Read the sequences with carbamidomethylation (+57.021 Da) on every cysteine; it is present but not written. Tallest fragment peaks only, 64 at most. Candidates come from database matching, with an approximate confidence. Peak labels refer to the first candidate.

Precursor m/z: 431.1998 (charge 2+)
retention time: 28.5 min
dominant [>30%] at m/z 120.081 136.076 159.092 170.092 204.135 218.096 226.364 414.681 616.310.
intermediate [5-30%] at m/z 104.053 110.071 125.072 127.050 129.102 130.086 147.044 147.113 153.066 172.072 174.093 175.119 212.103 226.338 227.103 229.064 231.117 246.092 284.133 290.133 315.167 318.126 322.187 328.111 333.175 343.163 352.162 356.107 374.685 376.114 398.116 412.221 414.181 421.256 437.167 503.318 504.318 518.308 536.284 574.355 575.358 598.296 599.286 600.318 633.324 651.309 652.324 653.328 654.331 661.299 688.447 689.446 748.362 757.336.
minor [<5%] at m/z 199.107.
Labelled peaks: y(1) +K 147.11 | y(2) +G 204.14 | y(3) +E 333.18 | y(5) +WP 616.31 | b(2) +NM 246.09 | y(1)-H2O 129.10 | y(1)-NH3 130.09 | y(3)-H2O 315.17 | y(4)-H2O 412.22 | y(5)-H2O 598.30 | y(5)-NH3 599.29 | b(2)-NH3 229.06 | a(2) 218.10 | M immonium 104.05 | W immonium 159.09
Proposed sequence: NMWPEGK
Chance of being right: 95%
Calculated mass: 860.3851 Da; Mass error: -0.0 ppm; Explained intensity: 30%; Bonds covered: 4 of 6; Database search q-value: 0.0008; Protein's organism: Homo sapiens; Residues the ladder does not order: N1-M2, W3-P4

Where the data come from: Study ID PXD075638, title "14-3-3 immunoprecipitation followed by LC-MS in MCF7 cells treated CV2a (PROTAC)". The sample analysed here came from Homo sapiens. The sample: strain: MCF7; material: cells; extract: pan-14-3-3 immunoprecipitation. The enzyme used for digestion was trypsin. The fragmentation method was HCD, and the measurements were made on Orbitrap Exploris 480.